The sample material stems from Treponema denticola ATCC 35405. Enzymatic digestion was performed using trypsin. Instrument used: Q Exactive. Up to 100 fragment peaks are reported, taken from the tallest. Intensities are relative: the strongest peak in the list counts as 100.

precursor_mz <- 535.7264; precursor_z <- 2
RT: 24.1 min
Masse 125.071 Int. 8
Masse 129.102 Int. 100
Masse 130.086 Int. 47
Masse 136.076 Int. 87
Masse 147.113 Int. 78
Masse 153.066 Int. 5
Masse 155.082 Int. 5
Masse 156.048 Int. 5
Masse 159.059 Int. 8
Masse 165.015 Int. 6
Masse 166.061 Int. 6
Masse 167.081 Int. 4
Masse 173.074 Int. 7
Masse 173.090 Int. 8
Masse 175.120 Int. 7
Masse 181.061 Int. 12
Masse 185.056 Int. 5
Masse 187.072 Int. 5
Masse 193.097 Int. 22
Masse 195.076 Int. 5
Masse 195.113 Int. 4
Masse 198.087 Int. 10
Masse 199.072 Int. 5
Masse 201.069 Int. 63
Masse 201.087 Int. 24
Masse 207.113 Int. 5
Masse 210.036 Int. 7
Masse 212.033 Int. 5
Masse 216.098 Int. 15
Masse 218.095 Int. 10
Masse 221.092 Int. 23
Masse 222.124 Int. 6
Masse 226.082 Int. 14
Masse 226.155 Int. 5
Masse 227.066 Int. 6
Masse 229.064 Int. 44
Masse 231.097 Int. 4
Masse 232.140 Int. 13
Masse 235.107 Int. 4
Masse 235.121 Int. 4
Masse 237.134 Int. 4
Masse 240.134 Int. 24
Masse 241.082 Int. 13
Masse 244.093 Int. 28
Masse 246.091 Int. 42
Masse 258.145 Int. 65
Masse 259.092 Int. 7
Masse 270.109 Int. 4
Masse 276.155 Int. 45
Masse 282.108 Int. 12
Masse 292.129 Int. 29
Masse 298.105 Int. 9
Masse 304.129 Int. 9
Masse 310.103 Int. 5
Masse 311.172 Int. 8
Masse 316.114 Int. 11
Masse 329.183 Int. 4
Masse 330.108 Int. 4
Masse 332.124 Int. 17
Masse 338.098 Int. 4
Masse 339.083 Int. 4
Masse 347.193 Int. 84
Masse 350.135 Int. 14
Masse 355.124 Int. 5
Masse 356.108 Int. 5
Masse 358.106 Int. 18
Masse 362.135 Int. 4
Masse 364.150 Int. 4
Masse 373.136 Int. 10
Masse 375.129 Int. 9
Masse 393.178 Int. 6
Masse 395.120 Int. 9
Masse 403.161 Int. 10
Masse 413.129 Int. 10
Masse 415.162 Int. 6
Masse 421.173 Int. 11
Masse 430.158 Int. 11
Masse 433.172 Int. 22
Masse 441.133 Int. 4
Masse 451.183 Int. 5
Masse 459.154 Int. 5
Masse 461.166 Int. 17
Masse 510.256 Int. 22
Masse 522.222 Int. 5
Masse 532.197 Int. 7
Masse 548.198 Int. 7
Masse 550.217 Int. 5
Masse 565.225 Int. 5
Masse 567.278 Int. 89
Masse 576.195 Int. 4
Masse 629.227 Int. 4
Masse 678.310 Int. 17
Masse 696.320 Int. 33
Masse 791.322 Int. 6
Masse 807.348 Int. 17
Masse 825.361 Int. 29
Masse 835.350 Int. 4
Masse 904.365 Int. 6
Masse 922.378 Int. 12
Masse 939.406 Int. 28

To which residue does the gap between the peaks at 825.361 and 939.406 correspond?
The separation is 114.045, consistent with asparagine (N) at residue mass 114.043.

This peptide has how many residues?
Its length is 9 residues.

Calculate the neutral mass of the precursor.
Taking the proton mass 1.00728 off the m/z and then multiplying by 2 gives 1069.438 Da.

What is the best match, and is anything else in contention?
MNEEGYAEK
Posterior probability: 0.99

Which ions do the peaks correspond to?
129.102 -> y1-H2O, 130.086 -> y1-NH3, 136.076 -> imm Y, 147.113 -> y1, 187.072 -> internal-EG, 193.097 -> internal-GY-CO, 201.087 -> internal-AE, 207.113 -> internal-YA-CO, 216.098 -> internal-NE-CO, 218.095 -> a2, 221.092 -> internal-GY, 226.082 -> internal-NE-H2O, 229.064 -> b2-NH3, 231.097 -> internal-EE-CO, 235.107 -> internal-YA, 241.082 -> internal-EE-H2O, 244.093 -> internal-NE, 246.091 -> b2, 258.145 -> y2-H2O, 259.092 -> internal-EE, 276.155 -> y2, 292.129 -> internal-GYA, 298.105 -> internal-EEG-H2O, 316.114 -> internal-EEG, 329.183 -> y3-H2O, 332.124 -> internal-EGY-H2O, 347.193 -> y3, 350.135 -> internal-EGY, 355.124 -> internal-NEE-H2O, 358.106 -> b3-NH3, 364.150 -> internal-YAE, 373.136 -> internal-NEE, 421.173 -> internal-EGYA, 430.158 -> internal-NEEG, 510.256 -> y4, 567.278 -> y5, 678.310 -> y6-H2O, 696.320 -> y6, 807.348 -> y7-H2O, 825.361 -> y7, 922.378 -> y8-NH3, 939.406 -> y8

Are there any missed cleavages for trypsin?
The peptide contains none.

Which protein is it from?
3-hydroxyacid dehydrogenase family protein (TDE_1000, Q73P00), residues 272 to 280.

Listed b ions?
b2.